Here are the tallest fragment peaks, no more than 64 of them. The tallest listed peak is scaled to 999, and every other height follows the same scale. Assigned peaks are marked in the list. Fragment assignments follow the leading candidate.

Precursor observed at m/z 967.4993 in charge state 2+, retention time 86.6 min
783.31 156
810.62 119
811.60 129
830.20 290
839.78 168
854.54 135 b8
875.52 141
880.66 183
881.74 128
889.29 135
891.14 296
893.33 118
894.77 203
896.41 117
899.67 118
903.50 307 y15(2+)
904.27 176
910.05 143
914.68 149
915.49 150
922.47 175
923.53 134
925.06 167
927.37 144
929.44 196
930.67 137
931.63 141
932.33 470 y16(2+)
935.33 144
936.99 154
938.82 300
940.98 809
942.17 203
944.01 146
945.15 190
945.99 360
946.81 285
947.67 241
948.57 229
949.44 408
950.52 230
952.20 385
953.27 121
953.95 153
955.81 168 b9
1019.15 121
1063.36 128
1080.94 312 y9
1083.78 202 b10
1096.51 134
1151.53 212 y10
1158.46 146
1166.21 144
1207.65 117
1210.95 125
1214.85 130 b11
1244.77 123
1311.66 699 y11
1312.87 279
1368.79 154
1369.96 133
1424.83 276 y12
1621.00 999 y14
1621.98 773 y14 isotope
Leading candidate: AGK[Carbamidomethyl]PVIC[Carbamidomethyl]ATQMLESMIK, 55%; else [Carbamidomethyl]-AGKPVIC[Carbamidomethyl]ATQMLESMIK, 15%
Measured neutral mass: 1932.984 Da

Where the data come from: Organism of origin: Mus musculus. Enzyme used for proteolysis: trypsin. Instrument: LTQ Orbitrap Elite (fragmentation by CID). Fragments were measured at unit resolution, so match them within 0.5 m/z.